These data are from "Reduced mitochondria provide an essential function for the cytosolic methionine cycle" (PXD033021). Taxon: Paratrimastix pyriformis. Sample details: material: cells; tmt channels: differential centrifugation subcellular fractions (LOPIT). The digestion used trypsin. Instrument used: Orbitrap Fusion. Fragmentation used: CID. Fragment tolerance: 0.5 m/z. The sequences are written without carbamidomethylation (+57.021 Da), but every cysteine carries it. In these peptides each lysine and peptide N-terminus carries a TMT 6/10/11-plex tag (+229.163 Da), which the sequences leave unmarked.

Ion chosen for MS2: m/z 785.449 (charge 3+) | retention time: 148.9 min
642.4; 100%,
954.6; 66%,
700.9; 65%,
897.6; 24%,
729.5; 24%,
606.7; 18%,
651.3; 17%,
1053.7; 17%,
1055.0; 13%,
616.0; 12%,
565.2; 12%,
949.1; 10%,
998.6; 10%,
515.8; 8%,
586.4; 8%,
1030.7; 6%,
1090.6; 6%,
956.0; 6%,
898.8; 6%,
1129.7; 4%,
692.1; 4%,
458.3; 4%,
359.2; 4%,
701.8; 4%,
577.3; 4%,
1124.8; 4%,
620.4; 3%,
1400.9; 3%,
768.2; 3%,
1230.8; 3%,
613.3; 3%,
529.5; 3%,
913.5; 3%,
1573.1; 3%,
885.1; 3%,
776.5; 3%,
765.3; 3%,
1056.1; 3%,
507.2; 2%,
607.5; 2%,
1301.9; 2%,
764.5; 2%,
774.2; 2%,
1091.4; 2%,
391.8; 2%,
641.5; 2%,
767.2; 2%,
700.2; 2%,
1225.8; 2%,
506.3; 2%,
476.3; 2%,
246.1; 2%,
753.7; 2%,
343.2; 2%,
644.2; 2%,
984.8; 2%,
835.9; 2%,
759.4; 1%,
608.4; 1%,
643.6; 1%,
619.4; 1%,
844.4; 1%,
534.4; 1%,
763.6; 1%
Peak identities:
ion	m/z
y3	359.2
y5	529.5
y6	586.4
y8 2+	391.8
y9	897.6
y10	954.6
y11	1053.7
y12	1124.8
y13	1225.8
y13 2+	613.3
b3	577.3
b8	1030.7
b9	1129.7
b10	1230.8
b10 2+	616.0
b11	1301.9
b11 2+	651.3
b12	1400.9
b12 2+	700.9
b13 2+	729.5
b16 2+	885.1
b17 2+	913.5
b18 2+	949.1
b19 2+	998.6
b20 2+	1055.0
b21 2+	1090.6
y8-H2O	764.5
b11-H2O 2+	642.4
b12-H2O 2+	692.1
y9 iso1	898.8
Likeliest peptide: VFTPIGGEVTAVGDPVGAVLAR, probability 99%
Formula: C104[13C]4H177N26[15N]O31
Intensity explained: 80%
Cleavages seen: 14 of 21
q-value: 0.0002
Source protein: Xanthine dehydrogenase (PAPYR_7482, A0ABQ8UD14)
Order taken from the database: V1-T3, P4-E8, P15-V16